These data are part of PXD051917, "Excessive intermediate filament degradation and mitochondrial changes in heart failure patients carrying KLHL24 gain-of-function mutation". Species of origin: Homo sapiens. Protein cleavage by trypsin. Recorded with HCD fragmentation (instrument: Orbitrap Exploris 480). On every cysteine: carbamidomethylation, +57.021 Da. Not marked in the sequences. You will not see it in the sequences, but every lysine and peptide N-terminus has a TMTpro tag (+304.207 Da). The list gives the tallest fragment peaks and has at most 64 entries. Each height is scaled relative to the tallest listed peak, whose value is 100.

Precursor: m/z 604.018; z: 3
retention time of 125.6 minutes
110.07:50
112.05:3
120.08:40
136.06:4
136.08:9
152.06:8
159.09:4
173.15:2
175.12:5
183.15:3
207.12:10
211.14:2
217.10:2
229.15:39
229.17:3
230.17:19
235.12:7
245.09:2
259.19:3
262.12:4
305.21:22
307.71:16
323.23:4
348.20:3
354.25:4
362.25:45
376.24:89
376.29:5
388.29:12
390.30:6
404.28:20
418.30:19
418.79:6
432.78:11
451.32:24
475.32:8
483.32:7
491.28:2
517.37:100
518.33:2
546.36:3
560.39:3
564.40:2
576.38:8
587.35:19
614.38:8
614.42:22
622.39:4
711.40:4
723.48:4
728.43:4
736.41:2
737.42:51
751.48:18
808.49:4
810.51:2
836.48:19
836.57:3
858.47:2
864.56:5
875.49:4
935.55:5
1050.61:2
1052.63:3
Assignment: LGFDVVFNYK
Certainty: 0.99
Mods: only the fixed ones | Theoretical neutral mass: 1809.0322 Da | Explained intensity: 28% | Cleavages seen: 9 of 9 | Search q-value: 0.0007 | Organism: Homo sapiens | Observed mass: 1809.032 Da | Order not shown by the fragments: none
Marked peaks: b4 (737.42), Imm-F (120.08), y1 (451.32), tag ion (305.21), b1 (418.30), b5 (836.48), Imm-Y (136.08), y2 (614.38), b2 (475.32), a1 (390.30), b6 (935.55), b3 (622.39), y3 (728.43), a5 (808.49), y3-17 (711.40), y4 (875.49), y4-17 (858.47)